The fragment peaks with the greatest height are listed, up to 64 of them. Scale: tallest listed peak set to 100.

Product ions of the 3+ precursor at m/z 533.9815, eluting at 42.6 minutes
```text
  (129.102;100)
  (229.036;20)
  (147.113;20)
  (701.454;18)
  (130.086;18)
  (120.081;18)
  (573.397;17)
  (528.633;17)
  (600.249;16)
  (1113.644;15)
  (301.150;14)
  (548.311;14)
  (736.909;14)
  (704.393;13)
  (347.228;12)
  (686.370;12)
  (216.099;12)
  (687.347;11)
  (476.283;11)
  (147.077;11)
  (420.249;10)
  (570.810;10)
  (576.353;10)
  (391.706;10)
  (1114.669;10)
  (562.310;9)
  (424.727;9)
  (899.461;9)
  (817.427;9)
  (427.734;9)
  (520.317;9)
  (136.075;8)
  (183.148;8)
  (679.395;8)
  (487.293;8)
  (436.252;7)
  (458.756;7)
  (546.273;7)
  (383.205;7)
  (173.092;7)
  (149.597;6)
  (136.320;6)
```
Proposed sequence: KTEKPDTVQLLTVK
Probability: 90%
Modified residues: none
Formula: C71H126N18O23
Theoretical neutral mass: 1598.9243 Da
Precursor error: -1.0 ppm
Share of listed intensity explained: 42%
Bonds covered: 6 of 13
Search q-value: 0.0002
Source protein: A-kinase anchor protein 12 (AKAP12, Q02952)
Location: 189-202
Fragment assignments: y1-H2O = 129.102 | y1-NH3 = 130.086 | y1 = 147.113 | y3 = 347.228 | b7-H2O(2+) = 391.706 | b4 = 487.293 | b10-NH3(2+) = 562.310 | b10(2+) = 570.810 | y5 = 573.397 | y6 = 701.454 | y10 = 1113.644

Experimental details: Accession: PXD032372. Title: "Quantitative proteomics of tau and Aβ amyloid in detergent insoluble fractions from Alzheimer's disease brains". The sample is from Homo sapiens. Digest: Lys-N. Precursors were fragmented using HCD; instrument: Orbitrap Eclipse.